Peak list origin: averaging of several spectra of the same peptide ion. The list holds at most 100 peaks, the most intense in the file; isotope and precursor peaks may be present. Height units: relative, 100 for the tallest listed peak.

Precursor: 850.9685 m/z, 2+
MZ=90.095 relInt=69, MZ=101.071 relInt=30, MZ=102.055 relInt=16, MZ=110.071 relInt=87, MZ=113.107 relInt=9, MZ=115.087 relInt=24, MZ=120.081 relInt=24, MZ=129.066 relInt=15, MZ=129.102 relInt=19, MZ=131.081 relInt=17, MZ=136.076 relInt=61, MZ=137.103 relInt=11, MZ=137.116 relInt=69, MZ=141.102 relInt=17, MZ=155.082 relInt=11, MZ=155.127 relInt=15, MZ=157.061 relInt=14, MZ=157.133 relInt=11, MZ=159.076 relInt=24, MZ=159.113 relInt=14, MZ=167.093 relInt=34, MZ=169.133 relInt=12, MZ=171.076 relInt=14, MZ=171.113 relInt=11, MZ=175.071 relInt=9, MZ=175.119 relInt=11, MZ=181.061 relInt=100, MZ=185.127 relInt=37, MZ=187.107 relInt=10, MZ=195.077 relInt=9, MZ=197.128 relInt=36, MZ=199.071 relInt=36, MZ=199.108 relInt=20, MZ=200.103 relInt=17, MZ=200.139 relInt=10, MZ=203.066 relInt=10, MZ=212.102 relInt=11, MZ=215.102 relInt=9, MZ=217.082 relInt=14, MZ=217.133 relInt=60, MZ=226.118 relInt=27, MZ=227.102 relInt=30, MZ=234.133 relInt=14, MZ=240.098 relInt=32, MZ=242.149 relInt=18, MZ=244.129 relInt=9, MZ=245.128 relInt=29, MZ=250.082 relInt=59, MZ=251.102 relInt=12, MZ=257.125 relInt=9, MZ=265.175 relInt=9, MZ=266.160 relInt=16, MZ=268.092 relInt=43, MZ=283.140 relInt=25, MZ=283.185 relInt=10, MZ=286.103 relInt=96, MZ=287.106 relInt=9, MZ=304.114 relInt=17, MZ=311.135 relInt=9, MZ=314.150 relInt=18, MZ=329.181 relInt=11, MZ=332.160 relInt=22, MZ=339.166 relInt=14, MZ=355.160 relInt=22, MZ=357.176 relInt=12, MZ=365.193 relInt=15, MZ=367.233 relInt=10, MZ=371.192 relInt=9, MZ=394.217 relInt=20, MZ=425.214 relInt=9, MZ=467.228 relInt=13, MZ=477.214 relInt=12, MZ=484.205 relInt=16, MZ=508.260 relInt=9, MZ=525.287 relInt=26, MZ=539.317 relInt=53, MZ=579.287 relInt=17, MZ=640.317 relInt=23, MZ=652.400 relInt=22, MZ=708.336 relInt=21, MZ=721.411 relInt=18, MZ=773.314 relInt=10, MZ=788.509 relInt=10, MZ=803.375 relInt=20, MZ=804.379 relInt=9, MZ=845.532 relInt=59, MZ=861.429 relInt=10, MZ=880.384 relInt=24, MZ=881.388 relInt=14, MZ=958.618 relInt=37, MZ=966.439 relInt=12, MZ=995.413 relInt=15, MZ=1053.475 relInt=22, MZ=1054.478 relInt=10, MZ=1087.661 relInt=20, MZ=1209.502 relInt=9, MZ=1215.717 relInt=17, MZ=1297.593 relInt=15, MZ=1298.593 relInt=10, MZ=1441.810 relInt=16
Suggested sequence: SATPEQELGK[Label:13C(6)15N(2)]LPLGSR[Label:13C(6)15N(4)]
Conf.: near certain
Modified residues: a heavy SILAC label on K10 and a heavy SILAC label on R16; Chemical formula: C60[13C]12H123N15[15N]6O25; Theoretical neutral mass: 1699.9224 Da; Bond coverage: 12 of 15; From protein: Phosphoenolpyruvate carboxylase (ppc, P00864); Species: Escherichia coli; Residues whose order the peaks leave open: S1-A2, P12-L13, G14-S15
Peak assignments: y1 = 185.127 | y3 = 329.181 | y5 = 539.317 | y6 = 652.400 | y7 = 788.509 | y8 = 845.532 | y9 = 958.618 | y10 = 1087.661 | y11 = 1215.717 | y13 = 1441.810 | y13^2 = 721.411 | b2 = 159.076 | b4 = 357.176 | b4-18 = 339.166 | a2 = 131.081 | imm. Q = 101.071 | imm. E = 102.055

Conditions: The sample under study is from Escherichia coli. Method used for fragmentation: HCD.